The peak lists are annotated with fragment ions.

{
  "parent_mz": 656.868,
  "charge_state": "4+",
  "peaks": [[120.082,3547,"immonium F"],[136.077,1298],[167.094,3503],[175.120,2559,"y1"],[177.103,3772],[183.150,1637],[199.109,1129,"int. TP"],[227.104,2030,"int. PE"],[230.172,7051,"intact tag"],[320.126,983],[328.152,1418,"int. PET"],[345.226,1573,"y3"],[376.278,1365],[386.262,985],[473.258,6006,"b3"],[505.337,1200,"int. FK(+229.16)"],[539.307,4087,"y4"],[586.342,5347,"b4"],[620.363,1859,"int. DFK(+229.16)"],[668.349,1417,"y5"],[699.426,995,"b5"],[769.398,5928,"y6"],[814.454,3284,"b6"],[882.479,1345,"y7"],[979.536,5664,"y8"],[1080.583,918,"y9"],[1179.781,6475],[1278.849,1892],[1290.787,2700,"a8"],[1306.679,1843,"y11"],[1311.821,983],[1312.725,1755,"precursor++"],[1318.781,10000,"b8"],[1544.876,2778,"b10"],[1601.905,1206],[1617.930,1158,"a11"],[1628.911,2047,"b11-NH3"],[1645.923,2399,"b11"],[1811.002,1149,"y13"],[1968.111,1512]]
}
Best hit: (+229.16)-GADLLDFK(+229.16)PETPITEH(+57.02)GLR (medium)

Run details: Origin (species): Cupriavidus necator H16. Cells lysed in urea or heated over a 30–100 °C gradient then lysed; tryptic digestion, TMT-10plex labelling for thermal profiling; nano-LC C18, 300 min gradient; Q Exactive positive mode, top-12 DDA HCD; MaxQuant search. Conditions of this sample: strain: H16; material: cells. Proteins were subjected to digestion with trypsin. Instrument for these spectra: Q Exactive. The peak lists were processed by MaxQuant, which moves fragments of known charge to their 1+ m/z.